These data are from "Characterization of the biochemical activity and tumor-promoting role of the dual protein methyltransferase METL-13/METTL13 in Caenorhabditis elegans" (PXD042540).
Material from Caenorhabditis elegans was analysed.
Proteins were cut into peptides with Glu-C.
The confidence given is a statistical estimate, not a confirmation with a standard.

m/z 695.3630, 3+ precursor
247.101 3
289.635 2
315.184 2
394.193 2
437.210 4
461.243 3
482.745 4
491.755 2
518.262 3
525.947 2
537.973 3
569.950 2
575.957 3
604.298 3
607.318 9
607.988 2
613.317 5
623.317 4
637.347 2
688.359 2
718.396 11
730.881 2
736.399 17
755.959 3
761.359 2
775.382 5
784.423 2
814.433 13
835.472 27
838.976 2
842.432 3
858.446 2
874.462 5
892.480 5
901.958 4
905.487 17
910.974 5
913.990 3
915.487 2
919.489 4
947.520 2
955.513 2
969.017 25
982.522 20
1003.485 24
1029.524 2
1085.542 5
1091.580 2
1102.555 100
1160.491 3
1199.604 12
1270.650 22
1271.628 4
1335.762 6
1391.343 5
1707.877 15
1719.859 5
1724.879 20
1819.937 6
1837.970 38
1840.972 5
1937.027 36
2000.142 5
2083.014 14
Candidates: {"IETDKTSVEVPAPQAGTIVE": "high"}
Modifications: none
Chemical formula: C90H150N22O34
Precursor mass error: -0.6 ppm
Bonds covered: 10 of 19
Source protein: Dihydrolipoyllysine-residue succinyltransferase component of 2-oxoglutarate dehydrogenase complex, mitochondrial (dlst-1, O45148)
Location: 99-118
Species: Caenorhabditis elegans
Residues the ladder does not order: I1-T6, P13-T17
Explained peaks:
m/z 688.359: b6
m/z 775.382: b7
m/z 814.433: y8
m/z 874.462: b8
m/z 910.974: b18-NH3 2+
m/z 919.489: b18 2+
m/z 969.017: b19 2+
m/z 982.522: y10
m/z 1003.485: b9
m/z 1085.542: b10-NH3
m/z 1102.555: b10
m/z 1199.604: b11
m/z 1270.650: b12
m/z 1707.877: b17-NH3
m/z 1724.879: b17
m/z 1819.937: b18-H2O
m/z 1837.970: b18
m/z 1937.027: b19